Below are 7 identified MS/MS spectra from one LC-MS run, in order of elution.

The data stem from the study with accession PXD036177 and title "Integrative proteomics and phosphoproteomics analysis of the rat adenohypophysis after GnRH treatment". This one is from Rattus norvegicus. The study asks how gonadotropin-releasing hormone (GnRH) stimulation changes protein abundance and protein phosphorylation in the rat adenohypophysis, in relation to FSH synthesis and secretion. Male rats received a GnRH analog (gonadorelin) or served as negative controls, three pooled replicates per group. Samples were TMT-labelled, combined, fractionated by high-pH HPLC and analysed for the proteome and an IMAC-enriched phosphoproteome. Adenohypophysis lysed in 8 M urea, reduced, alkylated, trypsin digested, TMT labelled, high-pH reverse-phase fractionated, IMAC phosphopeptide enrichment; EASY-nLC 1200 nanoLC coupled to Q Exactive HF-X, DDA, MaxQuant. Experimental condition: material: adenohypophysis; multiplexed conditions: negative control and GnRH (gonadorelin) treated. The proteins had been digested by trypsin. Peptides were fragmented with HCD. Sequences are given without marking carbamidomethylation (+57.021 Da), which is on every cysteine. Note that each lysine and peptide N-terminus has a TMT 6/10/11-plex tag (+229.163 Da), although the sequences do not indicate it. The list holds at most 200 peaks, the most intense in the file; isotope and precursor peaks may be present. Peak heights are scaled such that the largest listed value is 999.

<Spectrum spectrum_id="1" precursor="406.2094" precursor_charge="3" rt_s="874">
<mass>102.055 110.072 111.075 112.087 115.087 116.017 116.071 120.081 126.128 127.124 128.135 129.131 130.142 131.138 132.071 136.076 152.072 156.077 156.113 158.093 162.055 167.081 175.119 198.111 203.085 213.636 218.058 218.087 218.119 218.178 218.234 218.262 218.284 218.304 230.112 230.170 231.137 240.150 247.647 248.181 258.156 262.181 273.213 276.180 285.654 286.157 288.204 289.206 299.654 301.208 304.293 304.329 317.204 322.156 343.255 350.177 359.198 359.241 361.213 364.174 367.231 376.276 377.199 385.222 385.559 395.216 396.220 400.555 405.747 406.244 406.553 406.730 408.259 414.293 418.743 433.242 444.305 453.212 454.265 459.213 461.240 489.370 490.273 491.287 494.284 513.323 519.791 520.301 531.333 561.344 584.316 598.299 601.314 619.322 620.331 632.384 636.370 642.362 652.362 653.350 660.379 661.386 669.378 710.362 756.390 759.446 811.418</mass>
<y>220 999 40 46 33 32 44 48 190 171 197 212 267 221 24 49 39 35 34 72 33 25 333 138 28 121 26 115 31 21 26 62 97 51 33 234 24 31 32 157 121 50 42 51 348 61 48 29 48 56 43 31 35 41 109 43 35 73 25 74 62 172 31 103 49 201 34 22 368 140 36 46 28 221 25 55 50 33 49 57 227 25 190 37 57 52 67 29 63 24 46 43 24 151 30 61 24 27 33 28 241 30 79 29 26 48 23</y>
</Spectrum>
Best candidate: ACHEMALR
Confidence: 0.99
Modifications: only the fixed ones; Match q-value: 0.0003
Peak annotations:
m/z 102.055: E immonium
m/z 110.072: H immonium
m/z 111.075: H immonium isotope
m/z 112.087: R-NH3 immonium
m/z 126.128: tag reporter
m/z 127.124: tag reporter
m/z 128.135: tag reporter
m/z 129.131: tag reporter
m/z 130.142: tag reporter
m/z 131.138: tag reporter
m/z 158.093: y(1)-NH3+
m/z 175.119: y(1)+
m/z 230.170: intact tag
m/z 273.213: a(1)+
m/z 288.204: y(2)+
m/z 299.654: b(3)++
m/z 301.208: b(1)+
m/z 359.241: y(3)+
m/z 364.174: b(4)++
m/z 433.242: a(2)+
m/z 461.240: b(2)+
m/z 490.273: y(4)+
m/z 598.299: b(3)+
m/z 601.314: y(5)-H2O+
m/z 619.322: y(5)+
m/z 620.331: y(5)+ isotope
m/z 756.390: y(6)+

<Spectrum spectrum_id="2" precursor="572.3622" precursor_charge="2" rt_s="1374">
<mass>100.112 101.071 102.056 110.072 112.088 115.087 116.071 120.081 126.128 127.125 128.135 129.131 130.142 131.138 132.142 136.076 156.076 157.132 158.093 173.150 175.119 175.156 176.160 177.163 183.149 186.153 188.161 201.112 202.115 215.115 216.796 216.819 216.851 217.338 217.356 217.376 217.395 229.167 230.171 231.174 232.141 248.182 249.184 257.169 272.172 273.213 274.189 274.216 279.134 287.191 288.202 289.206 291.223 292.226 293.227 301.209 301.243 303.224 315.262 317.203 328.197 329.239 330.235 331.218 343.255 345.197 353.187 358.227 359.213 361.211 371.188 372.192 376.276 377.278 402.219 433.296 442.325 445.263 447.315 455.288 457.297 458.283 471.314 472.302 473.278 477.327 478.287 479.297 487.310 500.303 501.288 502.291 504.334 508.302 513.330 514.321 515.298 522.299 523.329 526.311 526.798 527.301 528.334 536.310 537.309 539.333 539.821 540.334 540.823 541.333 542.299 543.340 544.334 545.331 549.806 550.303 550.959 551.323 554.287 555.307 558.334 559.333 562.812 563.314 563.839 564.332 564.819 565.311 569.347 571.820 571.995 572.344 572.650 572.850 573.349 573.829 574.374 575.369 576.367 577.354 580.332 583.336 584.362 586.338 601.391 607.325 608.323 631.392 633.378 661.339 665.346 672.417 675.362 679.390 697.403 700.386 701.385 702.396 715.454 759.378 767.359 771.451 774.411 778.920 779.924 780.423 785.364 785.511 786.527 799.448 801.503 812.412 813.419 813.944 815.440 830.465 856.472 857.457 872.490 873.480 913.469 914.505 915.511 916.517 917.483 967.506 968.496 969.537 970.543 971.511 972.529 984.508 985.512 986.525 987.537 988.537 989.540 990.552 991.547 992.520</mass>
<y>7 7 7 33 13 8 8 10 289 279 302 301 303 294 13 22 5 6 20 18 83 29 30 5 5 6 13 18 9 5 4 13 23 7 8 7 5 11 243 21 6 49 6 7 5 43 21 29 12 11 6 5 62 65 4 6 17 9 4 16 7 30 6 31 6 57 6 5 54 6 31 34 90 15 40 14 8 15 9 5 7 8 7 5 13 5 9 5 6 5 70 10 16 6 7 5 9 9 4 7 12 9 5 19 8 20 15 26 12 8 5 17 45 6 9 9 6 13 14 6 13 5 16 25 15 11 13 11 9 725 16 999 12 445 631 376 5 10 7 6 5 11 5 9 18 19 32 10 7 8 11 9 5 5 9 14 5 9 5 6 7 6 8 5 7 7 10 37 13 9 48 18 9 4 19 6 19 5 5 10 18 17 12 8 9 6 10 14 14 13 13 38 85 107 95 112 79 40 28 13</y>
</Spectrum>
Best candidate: EPIAAGK
Confidence: 0.85
Other contenders: EPLAAGK, probability 0.05
Mass alone cannot separate the I and L versions.
Modifications: only the fixed ones; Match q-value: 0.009
Peak annotations for the first candidate:
m/z 102.056: E immonium
m/z 126.128: tag reporter
m/z 127.125: tag reporter
m/z 128.135: tag reporter
m/z 129.131: tag reporter
m/z 130.142: tag reporter
m/z 131.138: tag reporter
m/z 132.142: tag reporter isotope
m/z 230.171: intact tag
m/z 231.174: intact tag isotope
m/z 331.218: a(1)+
m/z 359.213: b(1)+
m/z 376.276: y(1)+
m/z 377.278: y(1)+ isotope
m/z 433.296: y(2)+
m/z 487.310: y(3)-NH3+
m/z 504.334: y(3)+
m/z 563.839: precursor-NH3++
m/z 569.347: b(3)+
m/z 575.369: y(4)+
m/z 576.367: y(4)+ isotope
m/z 785.511: y(6)+

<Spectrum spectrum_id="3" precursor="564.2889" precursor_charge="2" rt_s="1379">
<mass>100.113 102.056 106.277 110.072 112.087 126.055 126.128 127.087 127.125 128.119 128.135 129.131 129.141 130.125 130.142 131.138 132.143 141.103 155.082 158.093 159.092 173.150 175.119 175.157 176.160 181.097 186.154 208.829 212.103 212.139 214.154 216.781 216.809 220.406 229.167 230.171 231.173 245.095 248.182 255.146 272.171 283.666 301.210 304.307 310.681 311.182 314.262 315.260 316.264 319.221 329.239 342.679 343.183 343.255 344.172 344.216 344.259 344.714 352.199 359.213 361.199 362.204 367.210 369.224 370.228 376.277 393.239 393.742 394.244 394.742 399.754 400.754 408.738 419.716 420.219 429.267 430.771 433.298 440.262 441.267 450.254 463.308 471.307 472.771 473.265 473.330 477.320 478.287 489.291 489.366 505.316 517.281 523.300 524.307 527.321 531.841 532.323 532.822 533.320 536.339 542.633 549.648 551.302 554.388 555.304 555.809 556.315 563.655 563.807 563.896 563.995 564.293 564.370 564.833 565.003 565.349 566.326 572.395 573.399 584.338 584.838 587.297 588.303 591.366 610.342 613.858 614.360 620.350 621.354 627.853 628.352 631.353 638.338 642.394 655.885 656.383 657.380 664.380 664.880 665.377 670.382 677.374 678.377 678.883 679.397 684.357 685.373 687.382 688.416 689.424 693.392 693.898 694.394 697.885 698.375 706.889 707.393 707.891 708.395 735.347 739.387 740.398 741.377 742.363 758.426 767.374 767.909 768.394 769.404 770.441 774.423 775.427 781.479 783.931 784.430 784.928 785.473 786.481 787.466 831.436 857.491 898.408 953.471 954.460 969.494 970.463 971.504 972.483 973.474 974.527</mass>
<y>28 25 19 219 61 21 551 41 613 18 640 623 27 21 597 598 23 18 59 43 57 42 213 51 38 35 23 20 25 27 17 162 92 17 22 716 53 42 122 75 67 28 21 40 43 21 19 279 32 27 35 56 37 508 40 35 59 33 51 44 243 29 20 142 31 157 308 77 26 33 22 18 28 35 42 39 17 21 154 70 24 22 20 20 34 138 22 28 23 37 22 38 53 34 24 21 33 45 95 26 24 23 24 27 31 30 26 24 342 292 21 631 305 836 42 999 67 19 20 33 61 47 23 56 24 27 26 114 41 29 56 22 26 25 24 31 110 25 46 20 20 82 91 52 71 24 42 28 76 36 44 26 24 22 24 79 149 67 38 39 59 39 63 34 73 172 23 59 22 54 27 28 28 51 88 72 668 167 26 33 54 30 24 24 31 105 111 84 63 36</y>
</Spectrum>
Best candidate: YGTSEWR
Confidence: 0.90
Modifications: only the fixed ones; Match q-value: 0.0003
Peak annotations:
m/z 102.056: E immonium
m/z 112.087: R-NH3 immonium
m/z 126.128: tag reporter
m/z 127.125: tag reporter
m/z 128.135: tag reporter
m/z 129.131: tag reporter
m/z 129.141: tag reporter
m/z 130.142: tag reporter
m/z 131.138: tag reporter
m/z 132.143: tag reporter isotope
m/z 158.093: y(1)-NH3+
m/z 159.092: W immonium
m/z 175.119: y(1)+
m/z 230.171: intact tag
m/z 231.173: intact tag isotope
m/z 344.172: y(2)-NH3+
m/z 361.199: y(2)+
m/z 362.204: y(2)+ isotope
m/z 393.239: b(1)+
m/z 394.244: b(1)+ isotope
m/z 450.254: b(2)+
m/z 551.302: b(3)+
m/z 564.293: precursor++
m/z 610.342: a(4)+
m/z 638.338: b(4)+
m/z 735.347: y(6)+
m/z 739.387: a(5)+
m/z 767.374: b(5)+
m/z 953.471: b(6)+
Probably mixed in: IVAERPGTNSTGPGPM(ox)APPR [z=4] - y(2)+ 272.171, y(3)+ 369.224, y(4)+ 440.262, y(5)+ 587.297, y(6)+ 684.357, y(7)+ 741.377

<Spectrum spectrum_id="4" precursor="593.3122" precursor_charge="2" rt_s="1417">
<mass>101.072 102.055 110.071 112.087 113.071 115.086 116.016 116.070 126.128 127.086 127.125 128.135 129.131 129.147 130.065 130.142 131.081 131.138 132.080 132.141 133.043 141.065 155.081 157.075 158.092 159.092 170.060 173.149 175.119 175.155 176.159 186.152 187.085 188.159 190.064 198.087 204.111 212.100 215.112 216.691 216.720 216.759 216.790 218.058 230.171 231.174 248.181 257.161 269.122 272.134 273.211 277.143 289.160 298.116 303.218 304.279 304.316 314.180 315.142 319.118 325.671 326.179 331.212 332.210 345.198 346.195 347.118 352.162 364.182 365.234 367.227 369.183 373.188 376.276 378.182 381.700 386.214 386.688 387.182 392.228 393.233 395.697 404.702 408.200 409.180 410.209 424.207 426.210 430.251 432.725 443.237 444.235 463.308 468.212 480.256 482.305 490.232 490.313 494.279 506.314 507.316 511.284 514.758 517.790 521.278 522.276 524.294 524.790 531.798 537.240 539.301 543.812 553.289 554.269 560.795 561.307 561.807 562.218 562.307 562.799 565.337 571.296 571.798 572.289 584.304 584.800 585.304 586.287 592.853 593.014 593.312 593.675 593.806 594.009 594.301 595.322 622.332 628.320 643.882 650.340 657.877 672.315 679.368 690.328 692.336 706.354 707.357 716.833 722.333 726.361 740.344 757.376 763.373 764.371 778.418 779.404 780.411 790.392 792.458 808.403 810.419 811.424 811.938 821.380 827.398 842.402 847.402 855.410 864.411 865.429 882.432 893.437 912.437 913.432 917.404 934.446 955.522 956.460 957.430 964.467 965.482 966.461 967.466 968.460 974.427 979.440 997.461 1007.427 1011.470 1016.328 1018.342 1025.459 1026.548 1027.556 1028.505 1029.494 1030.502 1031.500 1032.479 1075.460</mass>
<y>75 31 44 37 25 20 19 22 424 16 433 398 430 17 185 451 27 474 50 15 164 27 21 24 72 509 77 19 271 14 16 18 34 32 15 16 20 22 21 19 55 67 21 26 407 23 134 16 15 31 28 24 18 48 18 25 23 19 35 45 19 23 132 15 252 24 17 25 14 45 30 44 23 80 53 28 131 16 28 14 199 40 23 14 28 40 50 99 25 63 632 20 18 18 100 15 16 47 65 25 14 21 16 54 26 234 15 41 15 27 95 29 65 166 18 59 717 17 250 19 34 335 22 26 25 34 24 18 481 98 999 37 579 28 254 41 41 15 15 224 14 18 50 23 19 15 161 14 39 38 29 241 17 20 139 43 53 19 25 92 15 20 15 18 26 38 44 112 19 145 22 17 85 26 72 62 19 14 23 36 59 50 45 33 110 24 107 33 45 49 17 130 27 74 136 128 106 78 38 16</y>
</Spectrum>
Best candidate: TYTMEGVR
Confidence: 0.90
Modifications: only the fixed ones; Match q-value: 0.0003
Peak annotations:
m/z 102.055: E immonium
m/z 112.087: R-NH3 immonium
m/z 126.128: tag reporter
m/z 127.125: tag reporter
m/z 128.135: tag reporter
m/z 129.131: tag reporter
m/z 130.142: tag reporter
m/z 131.138: tag reporter
m/z 132.141: tag reporter isotope
m/z 158.092: y(1)-NH3+
m/z 175.119: y(1)+
m/z 230.171: intact tag
m/z 231.174: intact tag isotope
m/z 257.161: y(2)-NH3+
m/z 303.218: a(1)+
m/z 314.180: y(3)-NH3+
m/z 331.212: b(1)+
m/z 494.279: b(2)+
m/z 584.304: precursor-H2O++
m/z 584.800: precursor-NH3++
m/z 585.304: precursor-NH3++ isotope
m/z 593.312: precursor++
m/z 595.322: b(3)+
m/z 692.336: y(6)+
m/z 726.361: b(4)+
m/z 855.410: b(5)+
m/z 912.437: b(6)+
m/z 913.432: b(6)+ isotope

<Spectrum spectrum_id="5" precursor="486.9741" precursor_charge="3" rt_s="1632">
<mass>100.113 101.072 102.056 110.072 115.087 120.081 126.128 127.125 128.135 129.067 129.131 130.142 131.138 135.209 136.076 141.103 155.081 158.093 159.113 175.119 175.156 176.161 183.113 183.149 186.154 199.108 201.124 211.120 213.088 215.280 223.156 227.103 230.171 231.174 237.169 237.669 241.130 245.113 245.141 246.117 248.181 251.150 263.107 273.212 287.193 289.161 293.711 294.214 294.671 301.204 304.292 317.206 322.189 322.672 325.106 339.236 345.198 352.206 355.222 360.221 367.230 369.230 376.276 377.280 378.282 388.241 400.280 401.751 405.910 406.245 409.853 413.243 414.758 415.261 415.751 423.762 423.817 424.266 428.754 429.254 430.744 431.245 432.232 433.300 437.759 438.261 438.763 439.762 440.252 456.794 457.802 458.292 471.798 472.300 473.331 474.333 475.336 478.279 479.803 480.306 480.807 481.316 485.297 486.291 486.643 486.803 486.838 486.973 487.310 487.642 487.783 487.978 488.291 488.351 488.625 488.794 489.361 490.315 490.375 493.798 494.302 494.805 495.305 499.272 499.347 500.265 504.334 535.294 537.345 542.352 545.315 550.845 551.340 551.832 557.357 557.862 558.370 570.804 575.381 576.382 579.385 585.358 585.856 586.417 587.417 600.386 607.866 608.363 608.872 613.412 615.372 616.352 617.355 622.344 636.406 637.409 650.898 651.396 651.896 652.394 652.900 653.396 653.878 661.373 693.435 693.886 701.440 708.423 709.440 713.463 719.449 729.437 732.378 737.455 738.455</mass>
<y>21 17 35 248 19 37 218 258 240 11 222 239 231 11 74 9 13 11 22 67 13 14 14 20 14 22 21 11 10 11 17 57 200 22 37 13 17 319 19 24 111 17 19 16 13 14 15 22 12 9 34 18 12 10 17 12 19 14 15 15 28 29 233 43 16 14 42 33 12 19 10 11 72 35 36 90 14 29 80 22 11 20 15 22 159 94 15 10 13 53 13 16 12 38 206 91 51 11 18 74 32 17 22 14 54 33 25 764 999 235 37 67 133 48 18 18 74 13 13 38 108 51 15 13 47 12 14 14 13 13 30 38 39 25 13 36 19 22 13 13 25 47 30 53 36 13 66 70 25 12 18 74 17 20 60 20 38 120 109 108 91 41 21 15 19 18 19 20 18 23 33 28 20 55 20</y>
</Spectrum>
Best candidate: DSLALTRPK
Confidence: 0.99
Modifications: only the fixed ones; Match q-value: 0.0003
Peak annotations:
m/z 126.128: tag reporter
m/z 127.125: tag reporter
m/z 128.135: tag reporter
m/z 129.131: tag reporter
m/z 130.142: tag reporter
m/z 131.138: tag reporter
m/z 230.171: intact tag
m/z 231.174: intact tag isotope
m/z 237.169: y(2)++
m/z 237.669: y(2)++ isotope
m/z 317.206: a(1)+
m/z 345.198: b(1)+
m/z 376.276: y(1)+
m/z 377.280: y(1)+ isotope
m/z 378.282: y(1)+ 2nd isotope
m/z 432.232: b(2)+
m/z 473.331: y(2)+
m/z 474.333: y(2)+ isotope
m/z 475.336: y(2)+ 2nd isotope
m/z 486.973: precursor+++
m/z 487.310: precursor+++ isotope
m/z 487.642: precursor+++ 2nd isotope
m/z 487.978: precursor+++ 3rd isotope
m/z 493.798: b(7)++
m/z 545.315: b(3)+
m/z 557.862: y(8)++
m/z 616.352: b(4)+
m/z 617.355: b(4)+ isotope
m/z 701.440: a(5)+
m/z 729.437: b(5)+

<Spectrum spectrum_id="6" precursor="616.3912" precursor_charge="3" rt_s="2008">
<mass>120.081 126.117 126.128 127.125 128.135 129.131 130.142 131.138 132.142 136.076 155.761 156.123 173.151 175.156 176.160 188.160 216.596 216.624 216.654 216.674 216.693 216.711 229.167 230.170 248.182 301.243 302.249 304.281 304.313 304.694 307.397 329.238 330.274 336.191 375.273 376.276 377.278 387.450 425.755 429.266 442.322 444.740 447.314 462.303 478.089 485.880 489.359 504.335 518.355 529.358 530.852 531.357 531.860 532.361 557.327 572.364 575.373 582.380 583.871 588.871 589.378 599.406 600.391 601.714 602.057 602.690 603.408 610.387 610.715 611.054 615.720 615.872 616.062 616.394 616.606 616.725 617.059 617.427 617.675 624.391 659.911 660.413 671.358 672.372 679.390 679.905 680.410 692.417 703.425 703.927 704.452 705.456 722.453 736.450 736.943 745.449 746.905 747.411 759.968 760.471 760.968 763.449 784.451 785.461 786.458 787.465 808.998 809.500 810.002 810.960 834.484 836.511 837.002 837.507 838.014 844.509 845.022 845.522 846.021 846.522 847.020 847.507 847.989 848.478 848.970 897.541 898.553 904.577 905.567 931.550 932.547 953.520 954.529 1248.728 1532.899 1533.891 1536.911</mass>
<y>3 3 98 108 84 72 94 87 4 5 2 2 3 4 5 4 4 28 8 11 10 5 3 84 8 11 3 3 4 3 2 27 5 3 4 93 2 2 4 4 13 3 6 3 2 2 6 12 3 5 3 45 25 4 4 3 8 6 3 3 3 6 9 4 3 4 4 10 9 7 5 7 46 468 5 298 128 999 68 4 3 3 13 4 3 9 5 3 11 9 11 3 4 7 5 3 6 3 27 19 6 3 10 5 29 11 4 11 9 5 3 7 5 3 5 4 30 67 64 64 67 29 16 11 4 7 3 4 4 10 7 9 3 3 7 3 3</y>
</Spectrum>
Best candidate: VLSAADKTNIK
Confidence: 0.99
Modifications: only the fixed ones; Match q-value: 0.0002
Peak annotations:
m/z 126.117: tag reporter
m/z 126.128: tag reporter
m/z 127.125: tag reporter
m/z 128.135: tag reporter
m/z 129.131: tag reporter
m/z 130.142: tag reporter
m/z 131.138: tag reporter
m/z 132.142: tag reporter isotope
m/z 230.170: intact tag
m/z 301.243: a(1)+
m/z 302.249: a(1)+ isotope
m/z 329.238: b(1)+
m/z 376.276: y(1)+
m/z 377.278: y(1)+ isotope
m/z 442.322: b(2)+
m/z 489.359: y(2)+
m/z 529.358: b(3)+
m/z 531.357: y(5)++
m/z 531.860: y(5)++ isotope
m/z 532.361: y(5)++ 2nd isotope
m/z 572.364: b(7)++
m/z 582.380: b(4)-H2O+
m/z 588.871: y(6)++
m/z 589.378: y(6)++ isotope
m/z 600.391: b(4)+
m/z 603.408: y(3)+
m/z 610.387: precursor-H2O+++
m/z 616.394: precursor+++
m/z 616.725: precursor+++ isotope
m/z 617.059: precursor+++ 2nd isotope
m/z 624.391: y(7)++
m/z 659.911: y(8)++
m/z 660.413: y(8)++ isotope
m/z 679.905: b(9)++
m/z 680.410: b(9)++ isotope
m/z 703.425: y(9)++
m/z 703.927: y(9)++ isotope
m/z 704.452: y(4)+
m/z 705.456: y(4)+ isotope
m/z 736.450: b(10)++
m/z 759.968: y(10)++
m/z 760.471: y(10)++ isotope
m/z 760.968: y(10)++ 2nd isotope
m/z 786.458: b(6)+
m/z 787.465: b(6)+ isotope

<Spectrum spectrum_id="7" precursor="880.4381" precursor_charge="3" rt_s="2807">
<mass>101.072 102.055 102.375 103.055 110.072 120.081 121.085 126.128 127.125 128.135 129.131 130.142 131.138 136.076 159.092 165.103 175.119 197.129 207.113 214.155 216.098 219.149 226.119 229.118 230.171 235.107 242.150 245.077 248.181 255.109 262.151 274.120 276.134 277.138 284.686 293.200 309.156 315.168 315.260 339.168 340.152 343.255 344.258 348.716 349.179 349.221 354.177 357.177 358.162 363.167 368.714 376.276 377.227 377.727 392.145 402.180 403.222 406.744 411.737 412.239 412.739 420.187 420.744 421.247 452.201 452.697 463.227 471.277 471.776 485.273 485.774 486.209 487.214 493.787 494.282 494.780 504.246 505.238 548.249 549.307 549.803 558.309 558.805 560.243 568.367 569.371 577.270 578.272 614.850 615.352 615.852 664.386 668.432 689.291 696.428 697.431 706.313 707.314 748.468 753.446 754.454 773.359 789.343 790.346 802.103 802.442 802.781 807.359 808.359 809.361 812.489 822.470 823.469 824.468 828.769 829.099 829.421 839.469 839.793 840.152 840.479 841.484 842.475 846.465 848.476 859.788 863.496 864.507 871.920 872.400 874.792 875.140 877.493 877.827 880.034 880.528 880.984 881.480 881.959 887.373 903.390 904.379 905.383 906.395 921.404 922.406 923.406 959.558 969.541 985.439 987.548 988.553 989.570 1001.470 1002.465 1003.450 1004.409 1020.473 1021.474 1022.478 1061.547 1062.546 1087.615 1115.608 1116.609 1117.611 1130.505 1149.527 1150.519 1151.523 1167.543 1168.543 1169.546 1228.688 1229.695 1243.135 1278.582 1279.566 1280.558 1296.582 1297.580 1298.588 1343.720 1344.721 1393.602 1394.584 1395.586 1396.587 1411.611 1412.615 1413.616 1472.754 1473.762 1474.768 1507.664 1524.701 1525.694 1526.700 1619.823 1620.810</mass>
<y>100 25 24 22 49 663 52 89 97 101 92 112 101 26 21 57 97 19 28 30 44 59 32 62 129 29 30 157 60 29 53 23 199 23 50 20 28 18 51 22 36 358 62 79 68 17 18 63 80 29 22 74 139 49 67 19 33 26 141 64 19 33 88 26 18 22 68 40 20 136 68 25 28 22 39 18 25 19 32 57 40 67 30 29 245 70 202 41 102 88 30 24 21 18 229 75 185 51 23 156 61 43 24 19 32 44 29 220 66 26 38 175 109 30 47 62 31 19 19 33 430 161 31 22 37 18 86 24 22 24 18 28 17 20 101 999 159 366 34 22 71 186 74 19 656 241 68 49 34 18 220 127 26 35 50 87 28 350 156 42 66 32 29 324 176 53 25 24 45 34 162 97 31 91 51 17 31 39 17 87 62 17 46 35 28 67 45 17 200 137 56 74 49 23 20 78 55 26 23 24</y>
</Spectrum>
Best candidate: LPQQGSFQIDEFVNTENNSSR
Confidence: 0.99
Modifications: only the fixed ones; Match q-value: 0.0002
Peak annotations:
m/z 101.072: Q immonium
m/z 102.055: E immonium
m/z 120.081: F immonium
m/z 121.085: F immonium isotope
m/z 126.128: tag reporter
m/z 127.125: tag reporter
m/z 128.135: tag reporter
m/z 129.131: tag reporter
m/z 130.142: tag reporter
m/z 131.138: tag reporter
m/z 175.119: y(1)+
m/z 207.113: int. SF-CO
m/z 214.155: int. QI-CO
m/z 216.098: int. NT
m/z 226.119: int. PQ
m/z 229.118: int. ID
m/z 230.171: intact tag
m/z 235.107: int. SF
m/z 242.150: int. QI
m/z 245.077: int. DE
m/z 262.151: y(2)+
m/z 276.134: int. FQ
m/z 277.138: int. FQ isotope
m/z 315.168: int. VNT
m/z 315.260: a(1)+
m/z 340.152: int. IDE-H2O
m/z 343.255: b(1)+
m/z 344.258: b(1)+ isotope
m/z 349.179: y(3)+
m/z 354.177: int. PQQ
m/z 357.177: int. QID
m/z 358.162: int. IDE
m/z 363.167: int. SFQ
m/z 392.145: int. DEF
m/z 420.187: int. QGSF
m/z 452.201: y(8)-H2O++
m/z 452.697: y(8)-NH3++
m/z 463.227: y(4)+
m/z 504.246: int. FQID
m/z 560.243: y(5)-NH3+
m/z 568.367: b(3)+
m/z 569.371: b(3)+ isotope
m/z 577.270: y(5)+
m/z 578.272: y(5)+ isotope
m/z 668.432: a(4)+
m/z 689.291: y(6)-NH3+
m/z 696.428: b(4)+
m/z 697.431: b(4)+ isotope
m/z 706.313: y(6)+
m/z 707.314: y(6)+ isotope
m/z 753.446: b(5)+
m/z 754.454: b(5)+ isotope
m/z 789.343: y(7)-H2O+
m/z 790.346: y(7)-H2O+ isotope
m/z 807.359: y(7)+
m/z 808.359: y(7)+ isotope
m/z 809.361: y(7)+ 2nd isotope
m/z 812.489: a(6)+
m/z 822.470: b(6)-H2O+
m/z 823.469: b(6)-H2O+ isotope
m/z 824.468: b(6)-H2O+ 2nd isotope
m/z 840.479: b(6)+
m/z 841.484: b(6)+ isotope
m/z 903.390: y(8)-H2O+
m/z 904.379: y(8)-NH3+
m/z 905.383: y(8)-NH3+ isotope
m/z 921.404: y(8)+
m/z 922.406: y(8)+ isotope
m/z 923.406: y(8)+ 2nd isotope
m/z 959.558: a(7)+
m/z 969.541: b(7)-H2O+
m/z 987.548: b(7)+
m/z 988.553: b(7)+ isotope
m/z 1002.465: y(9)-H2O+
m/z 1003.450: y(9)-NH3+
m/z 1020.473: y(9)+
m/z 1021.474: y(9)+ isotope
m/z 1022.478: y(9)+ 2nd isotope
m/z 1087.615: a(8)+
m/z 1115.608: b(8)+
m/z 1116.609: b(8)+ isotope
m/z 1117.611: b(8)+ 2nd isotope
m/z 1149.527: y(10)-H2O+
m/z 1150.519: y(10)-NH3+
m/z 1151.523: y(10)-NH3+ isotope
m/z 1167.543: y(10)+
m/z 1168.543: y(10)+ isotope
m/z 1169.546: y(10)+ 2nd isotope
m/z 1228.688: b(9)+
m/z 1229.695: b(9)+ isotope
m/z 1278.582: y(11)-H2O+
m/z 1279.566: y(11)-NH3+
m/z 1296.582: y(11)+
m/z 1297.580: y(11)+ isotope
m/z 1298.588: y(11)+ 2nd isotope
m/z 1343.720: b(10)+
m/z 1344.721: b(10)+ isotope
m/z 1393.602: y(12)-H2O+
m/z 1394.584: y(12)-NH3+
m/z 1395.586: y(12)-NH3+ isotope
m/z 1396.587: y(12)-NH3+ 2nd isotope
m/z 1411.611: y(12)+
m/z 1412.615: y(12)+ isotope
m/z 1413.616: y(12)+ 2nd isotope
m/z 1472.754: b(11)+
m/z 1473.762: b(11)+ isotope
m/z 1474.768: b(11)+ 2nd isotope
m/z 1507.664: y(13)-NH3+
m/z 1524.701: y(13)+
m/z 1525.694: y(13)+ isotope
m/z 1526.700: y(13)+ 2nd isotope
m/z 1619.823: b(12)+